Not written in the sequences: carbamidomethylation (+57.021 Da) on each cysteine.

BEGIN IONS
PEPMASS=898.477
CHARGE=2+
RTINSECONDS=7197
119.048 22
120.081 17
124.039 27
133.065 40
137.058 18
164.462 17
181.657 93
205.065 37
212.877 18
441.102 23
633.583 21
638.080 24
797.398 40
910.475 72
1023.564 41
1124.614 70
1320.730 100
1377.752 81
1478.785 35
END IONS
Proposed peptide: GM(+15.99)LTGPVTILAW(+31.99)SFVR
Estimated confidence: 80%
Measured neutral mass: 1794.939 Da
Peak labels:
120.081,immonium F
205.065,b2
797.398,y6
910.475,y7
1023.564,y8
1124.614,y9
1320.730,y11
1377.752,y12
1478.785,y13

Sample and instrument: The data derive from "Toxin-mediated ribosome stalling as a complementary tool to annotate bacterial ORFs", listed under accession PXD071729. Sample: Mycobacterium tuberculosis H37Rv. The study uses induction of the ribosome-stalling toxin VapC4 in Mycobacterium tuberculosis to find newly synthesized proteins and help annotate open reading frames. A vapC4 expression plasmid was induced (or not) with anhydrotetracycline in a parental strain and a vapBC4 deletion strain, and nascent proteins were labelled and enriched. Proteins were proteolysed with trypsin. Data were collected on Orbitrap Eclipse.